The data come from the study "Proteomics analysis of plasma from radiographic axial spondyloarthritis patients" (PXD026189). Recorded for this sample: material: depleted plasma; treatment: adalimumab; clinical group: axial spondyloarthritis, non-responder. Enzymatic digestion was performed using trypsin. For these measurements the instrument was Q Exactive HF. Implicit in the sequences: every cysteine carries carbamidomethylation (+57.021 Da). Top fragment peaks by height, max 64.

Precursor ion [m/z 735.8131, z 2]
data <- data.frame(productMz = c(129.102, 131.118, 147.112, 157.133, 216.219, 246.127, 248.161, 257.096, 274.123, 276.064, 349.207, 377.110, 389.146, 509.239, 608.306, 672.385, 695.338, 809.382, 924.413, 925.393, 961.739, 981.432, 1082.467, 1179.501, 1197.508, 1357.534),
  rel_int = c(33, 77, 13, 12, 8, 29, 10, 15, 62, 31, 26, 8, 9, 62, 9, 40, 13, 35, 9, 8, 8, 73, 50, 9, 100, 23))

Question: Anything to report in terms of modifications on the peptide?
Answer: Yes, modified as follows: deamidation on N3.

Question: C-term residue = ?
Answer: Lysine, i.e. K.

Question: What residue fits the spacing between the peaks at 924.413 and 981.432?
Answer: Subtraction gives 57.019, which matches the residue mass of glycine (G) (57.021).

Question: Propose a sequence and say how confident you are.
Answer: LCN[Deamidated]TGDNSVCTTK [0.99]

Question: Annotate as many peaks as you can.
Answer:
y1-H2O 129.102
y1 147.112
a2 246.127
y2 248.161
b2 274.123
int. CN[Deamidated] 276.064
y3 349.207
int. CN[Deamidated]T 377.110
b3 389.146
y4 509.239
y5 608.306
y6 695.338
y7 809.382
y8 924.413
y9 981.432
y10 1082.467
y11-H2O 1179.501
y11 1197.508
y12 1357.534

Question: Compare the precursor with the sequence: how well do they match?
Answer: Theoretical m/z 735.8136; mass error -0.7 ppm.